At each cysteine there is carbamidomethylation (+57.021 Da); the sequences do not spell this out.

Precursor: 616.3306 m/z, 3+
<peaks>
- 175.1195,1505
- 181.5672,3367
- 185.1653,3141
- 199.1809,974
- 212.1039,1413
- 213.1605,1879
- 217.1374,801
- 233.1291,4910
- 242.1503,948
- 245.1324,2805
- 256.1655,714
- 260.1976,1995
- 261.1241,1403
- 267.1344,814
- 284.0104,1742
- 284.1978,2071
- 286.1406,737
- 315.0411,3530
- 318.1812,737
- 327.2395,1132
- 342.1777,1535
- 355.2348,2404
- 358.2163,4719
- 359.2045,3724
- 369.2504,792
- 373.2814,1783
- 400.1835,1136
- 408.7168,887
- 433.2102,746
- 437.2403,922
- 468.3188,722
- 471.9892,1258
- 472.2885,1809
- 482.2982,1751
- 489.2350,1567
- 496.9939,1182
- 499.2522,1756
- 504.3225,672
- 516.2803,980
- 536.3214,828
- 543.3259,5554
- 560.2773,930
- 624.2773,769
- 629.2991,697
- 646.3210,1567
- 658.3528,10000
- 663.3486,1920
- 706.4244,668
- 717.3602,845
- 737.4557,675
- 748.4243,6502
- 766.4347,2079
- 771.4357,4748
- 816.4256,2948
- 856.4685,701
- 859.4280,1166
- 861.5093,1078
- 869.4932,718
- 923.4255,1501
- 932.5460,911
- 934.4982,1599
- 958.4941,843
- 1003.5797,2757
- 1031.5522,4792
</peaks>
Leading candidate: VNDK[Acetyl]FK[Acetyl]PYLDALPSR - 85%; else something unlisted - 15%
PTMs: acetylation on K4 and acetylation on K6
Molecular formula: C85H131N21O25
Monoisotopic mass: 1845.9625 Da
Precursor error: +4.0 ppm
Share of listed intensity explained: 38%
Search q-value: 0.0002
Observed mass: 1845.970 Da
Stretches of unproven order: V1-K4, P13-S14
Fragment matches: y(6) = 658.3528; y(5) = 543.3259; y(9) = 1031.5522; y(7) = 771.4357; y(3) = 359.2045; b(6) = 816.4256; y(4) = 472.2885; b(4) = 499.2522; y(8) = 934.4982; int(PYLD) = 489.2350; b(5) = 646.3210; y(3)-NH3 = 342.1777; y(1) = 175.1195; int(NDK[Acetyl]) = 400.1835; y(9)²⁺ = 516.2803; b(6)²⁺ = 408.7168; int(DK[Acetyl]F) = 433.2102; b(5)-NH3 = 629.2991

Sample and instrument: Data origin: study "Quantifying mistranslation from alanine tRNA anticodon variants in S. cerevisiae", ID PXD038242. Source organism: Saccharomyces cerevisiae. Recorded for this sample: material: cells; medium: medium lacking leucine and uracil. Cleavage enzyme: trypsin. The spectra come from Orbitrap Eclipse, and fragmentation was by HCD.